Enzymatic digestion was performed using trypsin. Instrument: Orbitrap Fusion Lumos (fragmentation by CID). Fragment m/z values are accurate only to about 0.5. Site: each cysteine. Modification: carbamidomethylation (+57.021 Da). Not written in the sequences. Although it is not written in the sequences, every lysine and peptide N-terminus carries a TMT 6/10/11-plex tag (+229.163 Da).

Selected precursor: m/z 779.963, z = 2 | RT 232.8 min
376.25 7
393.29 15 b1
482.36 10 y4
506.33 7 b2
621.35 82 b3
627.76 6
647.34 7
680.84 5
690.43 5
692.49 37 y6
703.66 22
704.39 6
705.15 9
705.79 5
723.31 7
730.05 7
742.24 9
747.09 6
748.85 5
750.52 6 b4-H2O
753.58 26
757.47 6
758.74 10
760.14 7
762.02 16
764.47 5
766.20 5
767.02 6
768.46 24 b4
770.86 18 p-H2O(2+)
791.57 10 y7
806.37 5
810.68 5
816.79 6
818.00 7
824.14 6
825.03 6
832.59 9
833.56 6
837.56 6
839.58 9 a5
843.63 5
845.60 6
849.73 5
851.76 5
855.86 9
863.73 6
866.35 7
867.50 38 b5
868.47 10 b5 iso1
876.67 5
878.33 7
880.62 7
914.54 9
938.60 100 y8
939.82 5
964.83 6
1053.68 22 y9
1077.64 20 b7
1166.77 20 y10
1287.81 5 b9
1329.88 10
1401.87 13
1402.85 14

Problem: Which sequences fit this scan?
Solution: YIDFVPIPLPR, confident, 99%

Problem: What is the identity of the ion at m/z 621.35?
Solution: m/z 621.35 is labelled b3, which refers to the first 3 residues (YID), charge 1+.

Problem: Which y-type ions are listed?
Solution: y4, y6, y7, y8, y9 and y10.

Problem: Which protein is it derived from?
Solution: Cytochrome P450 2C70 (Cyp2c70, P19225), residues 357 to 367 (not unique: other genes encoding it, 1).